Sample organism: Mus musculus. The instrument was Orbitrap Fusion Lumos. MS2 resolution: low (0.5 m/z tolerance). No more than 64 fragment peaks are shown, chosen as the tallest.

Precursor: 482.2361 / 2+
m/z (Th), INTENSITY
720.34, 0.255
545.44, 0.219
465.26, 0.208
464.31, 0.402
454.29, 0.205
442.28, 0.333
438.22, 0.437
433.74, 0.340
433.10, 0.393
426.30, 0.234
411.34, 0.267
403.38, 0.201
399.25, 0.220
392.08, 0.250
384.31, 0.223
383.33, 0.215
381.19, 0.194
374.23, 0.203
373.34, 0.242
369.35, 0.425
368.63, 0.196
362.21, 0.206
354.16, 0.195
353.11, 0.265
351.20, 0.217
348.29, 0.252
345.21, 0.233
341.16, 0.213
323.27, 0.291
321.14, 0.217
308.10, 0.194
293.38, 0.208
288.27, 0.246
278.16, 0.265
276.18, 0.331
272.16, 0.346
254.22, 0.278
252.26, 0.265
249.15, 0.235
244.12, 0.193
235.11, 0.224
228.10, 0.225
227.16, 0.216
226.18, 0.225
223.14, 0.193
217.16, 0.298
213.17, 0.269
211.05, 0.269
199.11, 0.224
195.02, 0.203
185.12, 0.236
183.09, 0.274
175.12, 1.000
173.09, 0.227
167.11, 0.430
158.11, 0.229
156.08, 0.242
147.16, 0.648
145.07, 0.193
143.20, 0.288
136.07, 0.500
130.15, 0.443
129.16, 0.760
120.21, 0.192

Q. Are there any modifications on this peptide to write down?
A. Yes, namely phosphorylation on S5.

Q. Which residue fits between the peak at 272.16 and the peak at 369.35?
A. The distance between the peaks is 97.19, which fits the residue mass of proline (P), 97.05.

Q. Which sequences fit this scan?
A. DAKIS(ph)PPR - 95%

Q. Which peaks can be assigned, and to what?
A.
m/z 175.12: y1
m/z 438.22: y4-H3PO4
m/z 369.35: y3
m/z 433.10: parent-H3PO4 2+
m/z 272.16: y2
m/z 276.18: y5-H3PO4 2+
m/z 254.22: y2-H2O
m/z 351.20: y3-H2O

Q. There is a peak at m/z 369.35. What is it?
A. The m/z 369.35 peak is y3, meaning the last 3 residues (PPR), charge 1+.